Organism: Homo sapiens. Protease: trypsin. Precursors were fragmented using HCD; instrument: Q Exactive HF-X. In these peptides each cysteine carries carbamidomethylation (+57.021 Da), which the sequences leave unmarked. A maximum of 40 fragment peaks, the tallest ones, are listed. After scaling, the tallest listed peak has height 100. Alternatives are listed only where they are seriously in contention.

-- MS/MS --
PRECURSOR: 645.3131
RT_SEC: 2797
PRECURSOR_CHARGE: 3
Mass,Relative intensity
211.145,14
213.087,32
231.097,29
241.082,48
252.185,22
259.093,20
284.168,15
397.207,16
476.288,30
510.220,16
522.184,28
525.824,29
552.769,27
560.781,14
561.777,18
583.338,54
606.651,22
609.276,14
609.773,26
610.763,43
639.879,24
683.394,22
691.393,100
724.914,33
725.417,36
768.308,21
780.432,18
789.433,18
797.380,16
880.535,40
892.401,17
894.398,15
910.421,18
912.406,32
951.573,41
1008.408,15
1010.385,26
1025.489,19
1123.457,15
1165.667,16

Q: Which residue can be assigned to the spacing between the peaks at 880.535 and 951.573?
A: Subtraction gives 71.038, which matches the residue mass of alanine (A) (71.037).

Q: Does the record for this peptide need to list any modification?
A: Yes. To be listed: phosphorylation on T4, a SILAC label on K11 and a SILAC label on K17.

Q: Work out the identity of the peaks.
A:
  231.097 a2
  241.082 b2-18
  252.185 y2
  259.093 b2
  476.288 y9^2+
  525.824 y10^2+
  583.338 y11^2+
  639.879 y12^2+
  683.394 y13^2+
  691.393 y6
  724.914 y14-98^2+
  725.417 y14-98^2+ isotope
  789.433 y15-98^2+
  880.535 y8
  892.401 b16^2+
  951.573 y9
  1165.667 y11

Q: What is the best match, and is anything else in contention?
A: EEET(+79.97)SIDVAGK(+4.03)PNEVTK(+4.03) - good or EEETS(+79.97)IDVAGK(+4.03)PNEVTK(+4.03) - speculative
Positional isomers that this scan does not fully resolve.

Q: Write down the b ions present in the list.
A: b2 and b16.

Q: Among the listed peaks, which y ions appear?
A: y2, y6, y8, y9, y10, y11, y12 and y13.